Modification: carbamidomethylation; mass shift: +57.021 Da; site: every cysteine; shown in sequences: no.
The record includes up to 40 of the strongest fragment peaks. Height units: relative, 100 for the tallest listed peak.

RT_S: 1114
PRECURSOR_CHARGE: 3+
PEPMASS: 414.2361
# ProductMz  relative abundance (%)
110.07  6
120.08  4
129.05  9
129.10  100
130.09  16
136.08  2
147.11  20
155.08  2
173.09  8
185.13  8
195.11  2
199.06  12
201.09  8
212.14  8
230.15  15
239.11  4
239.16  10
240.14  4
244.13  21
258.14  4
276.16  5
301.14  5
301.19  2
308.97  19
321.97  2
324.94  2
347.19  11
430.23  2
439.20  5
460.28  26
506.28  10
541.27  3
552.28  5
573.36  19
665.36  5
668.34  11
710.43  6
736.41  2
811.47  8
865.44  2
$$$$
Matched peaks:
y1	147.11
y2	276.16
y3	347.19
y4	460.28
y5	573.36
y6	710.43
y7	811.47
y9(2+)	506.28
b2	230.15
b3	301.19
b4	430.23
b6	668.34
y1-18	129.10
y1-17	130.09
y2-18	258.14
b2-18	212.14
int. AE-28	173.09
int. LA	185.13
int. AE	201.09
int. TH	239.11
int. AETH	439.20
imm(H)	110.07
Assignment: TKAETHILAEK (confidence 0.99)
Elemental formula: C54H93N15O18 | Precursor mass error: +3.4 ppm | Explained intensity: 73% | Bond coverage: 9 of 10 | Source protein: Armadillo repeat-containing X-linked protein 4 (ARMCX4, Q5H9R4) | Residues: 188-198 | Species: Homo sapiens | Precursor neutral mass: 1239.686 Da | Stretches of unproven order: T1-K2

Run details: Sampled organism(s): Homo sapiens. Fragmentation used: HCD.